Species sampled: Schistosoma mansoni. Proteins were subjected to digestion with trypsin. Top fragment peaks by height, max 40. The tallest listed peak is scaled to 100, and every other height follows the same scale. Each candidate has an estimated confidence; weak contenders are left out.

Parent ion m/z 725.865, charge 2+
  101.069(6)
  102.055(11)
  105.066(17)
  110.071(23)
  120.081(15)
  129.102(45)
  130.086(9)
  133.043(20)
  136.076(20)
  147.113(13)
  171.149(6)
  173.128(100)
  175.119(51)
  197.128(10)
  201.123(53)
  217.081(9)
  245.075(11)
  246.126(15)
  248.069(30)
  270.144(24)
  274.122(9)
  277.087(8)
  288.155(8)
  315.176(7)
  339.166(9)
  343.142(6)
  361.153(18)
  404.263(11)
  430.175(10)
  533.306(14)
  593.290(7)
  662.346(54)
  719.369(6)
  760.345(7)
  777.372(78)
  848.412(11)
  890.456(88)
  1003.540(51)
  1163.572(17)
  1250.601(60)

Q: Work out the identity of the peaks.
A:
| m/z | ion |
|---|---|
| 102.055 | immonium E |
| 133.043 | immonium C(cam) |
| 173.128 | a2 |
| 175.119 | y1 |
| 201.123 | b2 |
| 217.081 | internal-DE-CO |
| 245.075 | internal-DE |
| 246.126 | internal-C(cam)L-CO |
| 248.069 | internal-SC(cam) |
| 270.144 | b3-H2O |
| 274.122 | internal-C(cam)L |
| 288.155 | b3 |
| 343.142 | internal-LSC(cam)-H2O |
| 361.153 | internal-LSC(cam) |
| 404.263 | y3 |
| 430.175 | b4-H2O |
| 533.306 | y4 |
| 662.346 | y5 |
| 760.345 | y6-NH3 |
| 777.372 | y6 |
| 890.456 | y7 |
| 1003.540 | y8 |
| 1163.572 | y9 |
| 1250.601 | y10 |

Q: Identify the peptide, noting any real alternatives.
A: SLSC(cam)LIDEETKR
Estimated probability: 99%